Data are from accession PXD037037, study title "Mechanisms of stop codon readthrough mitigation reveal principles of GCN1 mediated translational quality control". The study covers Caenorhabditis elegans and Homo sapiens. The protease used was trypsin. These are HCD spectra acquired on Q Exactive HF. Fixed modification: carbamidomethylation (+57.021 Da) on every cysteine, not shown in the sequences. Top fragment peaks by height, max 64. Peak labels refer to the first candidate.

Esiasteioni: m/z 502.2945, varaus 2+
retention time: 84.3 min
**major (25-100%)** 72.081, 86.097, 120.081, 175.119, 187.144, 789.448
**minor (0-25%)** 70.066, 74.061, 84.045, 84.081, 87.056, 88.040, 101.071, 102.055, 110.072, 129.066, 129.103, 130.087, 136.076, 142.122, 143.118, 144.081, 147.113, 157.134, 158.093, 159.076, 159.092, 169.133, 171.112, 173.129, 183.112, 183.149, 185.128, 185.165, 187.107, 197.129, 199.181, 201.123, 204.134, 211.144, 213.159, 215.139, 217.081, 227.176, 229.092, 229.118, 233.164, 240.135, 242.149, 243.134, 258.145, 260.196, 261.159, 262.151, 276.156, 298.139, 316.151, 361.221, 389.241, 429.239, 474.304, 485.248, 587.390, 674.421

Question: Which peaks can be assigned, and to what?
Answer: y1 +R = 175.119, y2 +S = 262.151, y3 +V = 361.221, y4 +I = 474.304, y5 +L = 587.390, y6 +S = 674.421, y7 +D = 789.448, b2 +TI = 215.139, y1-NH3 = 158.093, b2-H2O = 197.129, a1 = 74.061, a2 = 187.144, int. SL-CO = 173.129, int. SL-H2O = 183.112, int. IV-CO = 185.165, int. VS = 187.107, int. LI-CO = 199.181, int. SL = 201.123, int. IV = 213.159, int. LI = 227.176, int. ID = 229.118, int. IDS-H2O = 298.139, int. IDS = 316.151, V immonium = 72.081, L/I immonium = 86.097, D immonium = 88.040

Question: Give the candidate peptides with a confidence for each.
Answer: TIDSLIVSR, probability 99%

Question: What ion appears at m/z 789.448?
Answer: m/z: 789.448 | Ion: y7 | Description: the last 7 residues (DSLIVSR), charge 1+

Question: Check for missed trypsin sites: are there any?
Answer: No.

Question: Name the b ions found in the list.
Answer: b2.